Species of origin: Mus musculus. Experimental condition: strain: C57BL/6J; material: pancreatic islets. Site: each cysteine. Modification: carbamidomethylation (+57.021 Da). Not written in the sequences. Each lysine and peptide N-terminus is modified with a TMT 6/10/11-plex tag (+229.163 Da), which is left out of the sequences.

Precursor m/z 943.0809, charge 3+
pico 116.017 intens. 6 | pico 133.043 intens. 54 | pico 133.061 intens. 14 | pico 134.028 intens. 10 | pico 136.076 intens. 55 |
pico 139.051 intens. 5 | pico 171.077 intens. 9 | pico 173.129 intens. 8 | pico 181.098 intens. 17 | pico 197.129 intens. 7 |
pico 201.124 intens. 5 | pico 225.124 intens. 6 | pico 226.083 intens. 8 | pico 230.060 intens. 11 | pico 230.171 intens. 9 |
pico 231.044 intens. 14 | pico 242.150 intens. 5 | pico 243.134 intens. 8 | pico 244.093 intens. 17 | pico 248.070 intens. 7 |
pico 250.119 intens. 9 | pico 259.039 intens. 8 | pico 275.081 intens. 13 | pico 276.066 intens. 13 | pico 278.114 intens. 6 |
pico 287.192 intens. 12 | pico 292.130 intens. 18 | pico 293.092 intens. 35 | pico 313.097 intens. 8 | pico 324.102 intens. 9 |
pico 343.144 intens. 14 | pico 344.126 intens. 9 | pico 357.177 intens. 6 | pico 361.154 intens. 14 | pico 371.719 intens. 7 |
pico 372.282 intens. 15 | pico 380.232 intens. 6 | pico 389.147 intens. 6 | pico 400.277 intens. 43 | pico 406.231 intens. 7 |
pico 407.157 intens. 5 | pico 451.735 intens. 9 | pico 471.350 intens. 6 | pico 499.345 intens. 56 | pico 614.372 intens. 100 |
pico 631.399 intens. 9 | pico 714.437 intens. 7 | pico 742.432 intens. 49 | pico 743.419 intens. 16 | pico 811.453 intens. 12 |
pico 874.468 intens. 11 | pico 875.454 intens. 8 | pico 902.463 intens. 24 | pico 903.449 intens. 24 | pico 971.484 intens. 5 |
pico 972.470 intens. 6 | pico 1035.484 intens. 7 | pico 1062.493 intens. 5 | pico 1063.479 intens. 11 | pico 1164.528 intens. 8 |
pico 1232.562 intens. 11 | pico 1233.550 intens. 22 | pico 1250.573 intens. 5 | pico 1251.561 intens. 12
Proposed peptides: {"GIVDQCCTSICSLYQLEN(+0.98)YCN": 0.65, "GIVDQCCTSICSLYQ(+0.98)LENYCN": 0.25}
Neutral mass: 2826.221 Da
Explained peaks under the best match:
133.061  y1
293.092  y2
287.192  b1
400.277  b2
499.345  b3
614.372  b4
742.432  b5
902.463  b6
1062.493  b7
1250.573  b9
275.081  y2-H2O
276.066  y2-NH3
1232.562  b9-H2O
1233.550  b9-NH3
372.282  a2
471.350  a3
714.437  a5
874.468  a6
173.129  int SI-CO
201.124  int SI
225.124  int LE-H2O
230.060  int CS-H2O
242.150  int QL
243.134  int LE
244.093  int DQ
248.070  int CS
292.130  int YQ
324.102  int YC
343.144  int SIC-H2O
361.154  int SIC
133.043  Imm-C(cam)
136.076  Imm-Y
230.171  whole tag